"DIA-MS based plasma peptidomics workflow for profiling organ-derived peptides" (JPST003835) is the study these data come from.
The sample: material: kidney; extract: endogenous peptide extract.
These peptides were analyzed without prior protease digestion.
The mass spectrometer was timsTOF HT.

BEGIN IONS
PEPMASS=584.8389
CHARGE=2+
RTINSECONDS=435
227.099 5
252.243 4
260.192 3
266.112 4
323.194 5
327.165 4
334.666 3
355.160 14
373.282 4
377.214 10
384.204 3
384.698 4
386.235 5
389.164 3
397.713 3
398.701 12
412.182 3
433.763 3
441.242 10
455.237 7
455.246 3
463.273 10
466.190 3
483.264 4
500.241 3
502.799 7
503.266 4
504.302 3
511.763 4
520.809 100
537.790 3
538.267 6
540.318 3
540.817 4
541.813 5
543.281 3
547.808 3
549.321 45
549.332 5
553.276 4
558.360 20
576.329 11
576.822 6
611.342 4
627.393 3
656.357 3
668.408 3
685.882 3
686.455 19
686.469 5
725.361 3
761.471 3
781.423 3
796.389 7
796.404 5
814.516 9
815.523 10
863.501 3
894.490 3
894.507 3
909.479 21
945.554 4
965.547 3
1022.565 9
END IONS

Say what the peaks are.
a4 at 327.165 | b7++ at 334.666 | b4 at 355.160 | y3 at 373.282 | b8++ at 398.701 | GPEQ internal at 412.182 | b9++ at 455.246 | y8-H2O++ at 463.273 | b5-NH3 at 466.190 | b10-NH3++ at 503.266 | y9++ at 520.809 | y10-H2O++ at 540.318 | y10-H2O++ M+1 at 540.817 | y10++ at 549.321 | y5 at 558.360 | p-NH3++ at 576.329 | y6 at 686.455 | b8 at 796.389 | y7 at 814.516 | b9 at 909.479 | b10 at 1022.565

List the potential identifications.
AGPEQKGQIIK
ID confidence: 0.99
Runners-up: none

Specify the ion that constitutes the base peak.
The ion at m/z 520.809 is y9++, corresponding to the last 9 residues (PEQKGQIIK), charge 2+.

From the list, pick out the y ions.
y3, y5, y6, y7, y9 and y10.

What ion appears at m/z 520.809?
The ion y9++ gives the peak at m/z 520.809; it corresponds to the last 9 residues (PEQKGQIIK), charge 2+.

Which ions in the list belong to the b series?
b4, b7, b8, b9 and b10.